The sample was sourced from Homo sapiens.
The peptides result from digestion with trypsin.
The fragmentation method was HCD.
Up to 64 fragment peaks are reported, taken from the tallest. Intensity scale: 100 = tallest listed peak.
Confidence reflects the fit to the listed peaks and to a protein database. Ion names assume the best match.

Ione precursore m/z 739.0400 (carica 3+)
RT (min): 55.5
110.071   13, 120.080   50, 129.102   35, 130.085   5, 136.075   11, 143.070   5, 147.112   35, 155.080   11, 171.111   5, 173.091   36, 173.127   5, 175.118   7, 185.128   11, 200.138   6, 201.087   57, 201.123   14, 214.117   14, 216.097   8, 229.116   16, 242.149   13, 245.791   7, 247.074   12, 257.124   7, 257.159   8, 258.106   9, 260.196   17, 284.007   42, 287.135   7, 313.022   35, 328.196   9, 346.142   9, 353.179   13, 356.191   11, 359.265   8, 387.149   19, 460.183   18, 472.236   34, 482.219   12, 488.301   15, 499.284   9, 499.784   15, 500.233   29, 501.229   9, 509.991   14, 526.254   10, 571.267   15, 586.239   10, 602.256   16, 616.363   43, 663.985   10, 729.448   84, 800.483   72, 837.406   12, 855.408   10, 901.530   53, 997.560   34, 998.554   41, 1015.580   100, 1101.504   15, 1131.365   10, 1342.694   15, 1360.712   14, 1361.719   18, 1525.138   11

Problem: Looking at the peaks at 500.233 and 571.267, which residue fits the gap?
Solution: Subtraction gives 71.034, which matches the residue mass of alanine (A) (71.037).

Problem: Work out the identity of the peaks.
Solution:
y1-H2O	129.10
y1-NH3	130.09
y1	147.11
int(GI)	171.11
a2	173.09
int(IA)	185.13
b2	201.09
int(EV-CO)	201.12
int(VN)	214.12
int(NT)	216.10
int(EV)	229.12
int(LQ)	242.15
int(MD)	247.07
int(AAGG)	257.12
int(QE)	258.11
y2	260.20
int(NTA)	287.14
int(VMD)	346.14
y3	359.27
b4	387.15
int(MDVN)	460.18
a5	472.24
b5-H2O	482.22
y4	488.30
y9-H2O(2+)	499.28
y9-NH3(2+)	499.78
b5	500.23
b6	571.27
y5	616.36
y6	729.45
y7	800.48
b10-H2O	837.41
b10	855.41
y8	901.53
y9-H2O	997.56
y9-NH3	998.55
y9	1015.58
y12-H2O	1342.69
y12	1360.71
y12 M+1	1361.72

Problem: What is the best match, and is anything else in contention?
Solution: AEEGIAAGGVMDVNTALQEVLK
How sure: 0.90

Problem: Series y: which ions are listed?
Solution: y1, y2, y3, y4, y5, y6, y7, y8, y9 and y12.